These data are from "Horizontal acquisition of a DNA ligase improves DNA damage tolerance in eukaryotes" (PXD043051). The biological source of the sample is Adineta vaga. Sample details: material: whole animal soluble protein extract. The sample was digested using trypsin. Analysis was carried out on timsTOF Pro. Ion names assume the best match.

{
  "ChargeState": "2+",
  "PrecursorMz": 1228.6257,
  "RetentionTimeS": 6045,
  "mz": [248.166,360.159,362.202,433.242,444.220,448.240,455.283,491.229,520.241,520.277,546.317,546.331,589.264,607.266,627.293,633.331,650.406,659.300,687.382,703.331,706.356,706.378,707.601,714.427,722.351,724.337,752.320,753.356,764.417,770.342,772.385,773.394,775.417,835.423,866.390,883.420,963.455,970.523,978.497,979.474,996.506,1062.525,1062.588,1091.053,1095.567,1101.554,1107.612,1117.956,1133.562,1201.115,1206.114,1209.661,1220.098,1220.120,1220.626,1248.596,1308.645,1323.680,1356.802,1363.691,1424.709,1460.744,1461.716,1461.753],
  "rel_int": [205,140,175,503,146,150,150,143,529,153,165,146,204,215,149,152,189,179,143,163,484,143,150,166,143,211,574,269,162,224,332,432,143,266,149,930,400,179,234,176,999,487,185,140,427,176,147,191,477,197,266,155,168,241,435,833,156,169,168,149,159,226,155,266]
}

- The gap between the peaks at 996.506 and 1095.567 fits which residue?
  A residue mass of 99.068, that of valine (V), matches the observed gap of 99.061.

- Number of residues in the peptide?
  Length: 21 residues.

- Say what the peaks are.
  y3 = 362.202, y4 = 433.242, y5 = 546.331, y6 = 706.356, y8 = 963.455, y9 = 1062.525, y10 = 1133.562, y11 = 1248.596, y13 = 1460.744, b4 = 520.241, b5 = 607.266, b6 = 770.342, b7 = 883.420, b8 = 996.506, b9 = 1095.567, b11 = 1323.680, y13-17^2+ = 722.351, b5-18 = 589.264, b6-18 = 752.320, b7-17 = 866.390, b8-18 = 978.497, b8-17 = 979.474, precursor-17^2+ = 1220.098, y13 isotope = 1461.753

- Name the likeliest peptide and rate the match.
  * NIYESYLIVLDAVEQC[Carbamidomethyl]LANTK [almost certain, 99%]

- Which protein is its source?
  Neurofibromin (EDS130_LOCUS15170, A0A814H6W2, Adineta ricciae), residues 78 to 98; number of other genes with the same peptide: 11.